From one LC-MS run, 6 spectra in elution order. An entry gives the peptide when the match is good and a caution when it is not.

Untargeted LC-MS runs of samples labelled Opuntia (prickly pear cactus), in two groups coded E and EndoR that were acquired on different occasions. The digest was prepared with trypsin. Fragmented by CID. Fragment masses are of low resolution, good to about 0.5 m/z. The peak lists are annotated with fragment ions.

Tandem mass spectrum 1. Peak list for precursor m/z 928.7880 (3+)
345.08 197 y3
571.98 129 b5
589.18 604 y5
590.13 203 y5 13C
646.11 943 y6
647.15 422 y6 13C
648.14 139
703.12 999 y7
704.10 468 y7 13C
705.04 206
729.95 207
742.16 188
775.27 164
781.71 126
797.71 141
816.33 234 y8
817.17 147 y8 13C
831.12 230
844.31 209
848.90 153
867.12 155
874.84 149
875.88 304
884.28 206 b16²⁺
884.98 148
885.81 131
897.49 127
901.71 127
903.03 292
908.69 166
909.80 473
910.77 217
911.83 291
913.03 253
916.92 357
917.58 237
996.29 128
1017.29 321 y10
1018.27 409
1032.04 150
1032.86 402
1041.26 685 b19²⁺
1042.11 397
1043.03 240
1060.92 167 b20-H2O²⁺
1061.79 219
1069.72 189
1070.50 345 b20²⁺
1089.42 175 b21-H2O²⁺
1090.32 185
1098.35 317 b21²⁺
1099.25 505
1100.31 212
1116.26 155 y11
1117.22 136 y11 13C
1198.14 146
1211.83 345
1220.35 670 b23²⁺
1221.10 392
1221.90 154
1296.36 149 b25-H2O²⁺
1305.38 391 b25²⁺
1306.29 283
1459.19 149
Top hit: ENSLKPEDYEGGTFTVSNLGGPFGIR (0.90)
Molecular formula: C123H186N32O42
Calculated monoisotopic mass: 2783.3402 Da
Intensity explained: 45%
Precursor neutral mass: 2783.342 Da

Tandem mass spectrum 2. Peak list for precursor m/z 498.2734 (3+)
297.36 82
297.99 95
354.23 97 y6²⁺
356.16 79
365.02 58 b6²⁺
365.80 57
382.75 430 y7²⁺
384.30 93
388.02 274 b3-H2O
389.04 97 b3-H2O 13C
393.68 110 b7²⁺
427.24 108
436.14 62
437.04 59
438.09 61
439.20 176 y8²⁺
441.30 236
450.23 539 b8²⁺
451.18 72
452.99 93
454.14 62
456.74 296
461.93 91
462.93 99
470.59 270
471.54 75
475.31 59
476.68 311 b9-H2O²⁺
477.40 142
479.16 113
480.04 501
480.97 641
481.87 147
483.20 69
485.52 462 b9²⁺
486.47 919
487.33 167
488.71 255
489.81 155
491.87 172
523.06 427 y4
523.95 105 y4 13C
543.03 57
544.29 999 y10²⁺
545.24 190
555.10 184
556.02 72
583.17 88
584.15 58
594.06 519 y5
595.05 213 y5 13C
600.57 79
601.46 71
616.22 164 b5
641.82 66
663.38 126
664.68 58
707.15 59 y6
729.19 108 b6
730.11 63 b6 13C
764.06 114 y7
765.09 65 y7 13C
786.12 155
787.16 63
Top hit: EYLPILGLADFNK (0.99)
Molecular formula: C71H109N15O20
Calculated monoisotopic mass: 1491.7973 Da
Intensity explained: 45%
Precursor neutral mass: 1491.798 Da

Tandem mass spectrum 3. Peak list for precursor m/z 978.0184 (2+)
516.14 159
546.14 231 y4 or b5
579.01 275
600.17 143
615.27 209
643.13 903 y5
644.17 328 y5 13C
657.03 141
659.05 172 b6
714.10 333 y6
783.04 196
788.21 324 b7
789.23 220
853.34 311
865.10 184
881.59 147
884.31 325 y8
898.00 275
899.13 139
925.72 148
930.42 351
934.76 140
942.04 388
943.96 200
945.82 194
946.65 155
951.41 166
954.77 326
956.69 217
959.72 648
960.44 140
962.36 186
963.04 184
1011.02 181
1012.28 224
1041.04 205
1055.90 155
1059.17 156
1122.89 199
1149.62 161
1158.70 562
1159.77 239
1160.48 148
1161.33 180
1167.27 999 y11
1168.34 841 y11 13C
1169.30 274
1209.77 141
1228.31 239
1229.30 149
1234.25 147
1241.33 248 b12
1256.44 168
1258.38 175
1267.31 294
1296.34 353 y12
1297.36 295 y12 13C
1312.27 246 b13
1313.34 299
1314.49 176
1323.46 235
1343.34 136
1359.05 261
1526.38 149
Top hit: LFGIDIEPADGLAPVWNK (0.90)
Molecular formula: C92H139N21O26
Calculated monoisotopic mass: 1954.0200 Da
Intensity explained: 34%
Precursor neutral mass: 1954.022 Da

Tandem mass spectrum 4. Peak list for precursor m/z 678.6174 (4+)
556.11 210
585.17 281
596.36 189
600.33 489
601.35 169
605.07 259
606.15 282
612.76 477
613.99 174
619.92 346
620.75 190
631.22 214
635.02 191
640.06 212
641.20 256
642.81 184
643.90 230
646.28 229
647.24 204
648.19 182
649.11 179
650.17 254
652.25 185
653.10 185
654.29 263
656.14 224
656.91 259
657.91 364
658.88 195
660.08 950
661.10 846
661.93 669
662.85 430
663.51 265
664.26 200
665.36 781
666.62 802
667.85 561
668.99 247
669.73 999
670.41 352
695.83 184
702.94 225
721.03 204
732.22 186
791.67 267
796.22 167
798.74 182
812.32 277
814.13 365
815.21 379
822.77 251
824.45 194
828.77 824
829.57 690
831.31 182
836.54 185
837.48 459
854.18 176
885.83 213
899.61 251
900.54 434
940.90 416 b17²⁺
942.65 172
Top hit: NILSSVGIEPDEDRLELLLSQVSGK (0.60)
Precursor neutral mass: 2710.440 Da

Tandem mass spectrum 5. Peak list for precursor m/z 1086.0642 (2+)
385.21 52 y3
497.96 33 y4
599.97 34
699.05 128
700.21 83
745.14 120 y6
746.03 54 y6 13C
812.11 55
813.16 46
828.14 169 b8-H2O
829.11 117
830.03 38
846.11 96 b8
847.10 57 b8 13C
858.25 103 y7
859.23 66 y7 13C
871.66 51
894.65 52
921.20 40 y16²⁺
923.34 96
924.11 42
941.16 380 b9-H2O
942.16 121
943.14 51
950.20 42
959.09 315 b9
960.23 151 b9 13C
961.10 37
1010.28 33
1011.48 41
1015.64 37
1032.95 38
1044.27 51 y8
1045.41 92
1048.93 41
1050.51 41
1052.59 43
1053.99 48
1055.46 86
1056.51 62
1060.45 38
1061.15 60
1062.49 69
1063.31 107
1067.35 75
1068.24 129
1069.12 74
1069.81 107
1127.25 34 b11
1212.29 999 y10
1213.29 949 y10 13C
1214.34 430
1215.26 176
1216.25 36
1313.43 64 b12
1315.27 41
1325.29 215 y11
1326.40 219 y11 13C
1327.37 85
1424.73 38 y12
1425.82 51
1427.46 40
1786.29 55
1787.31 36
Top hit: ESIDSSQVIPAWLSC[Carbamidomethyl]LPIR (0.99)
Molecular formula: C96H155N25O30S
Calculated monoisotopic mass: 2170.1092 Da
Intensity explained: 57%
Precursor neutral mass: 2170.114 Da

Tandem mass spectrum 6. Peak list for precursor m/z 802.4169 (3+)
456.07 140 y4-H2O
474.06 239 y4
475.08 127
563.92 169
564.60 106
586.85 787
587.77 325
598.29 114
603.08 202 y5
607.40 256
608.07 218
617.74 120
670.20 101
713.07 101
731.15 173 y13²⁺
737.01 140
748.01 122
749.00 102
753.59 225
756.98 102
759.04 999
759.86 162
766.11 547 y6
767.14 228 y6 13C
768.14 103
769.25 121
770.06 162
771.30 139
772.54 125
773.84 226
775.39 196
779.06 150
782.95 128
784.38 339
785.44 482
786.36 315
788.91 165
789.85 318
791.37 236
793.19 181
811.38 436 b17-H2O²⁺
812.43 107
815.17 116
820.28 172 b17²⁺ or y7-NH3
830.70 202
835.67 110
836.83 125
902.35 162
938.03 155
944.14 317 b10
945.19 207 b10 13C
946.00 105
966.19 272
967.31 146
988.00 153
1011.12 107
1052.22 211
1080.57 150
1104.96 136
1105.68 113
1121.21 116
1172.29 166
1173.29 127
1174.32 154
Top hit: NIGFAEAAGLPLAIETAYEGLER (0.90)
Molecular formula: C108H169N27O35
Calculated monoisotopic mass: 2404.2274 Da
Intensity explained: 20%
Precursor neutral mass: 2404.229 Da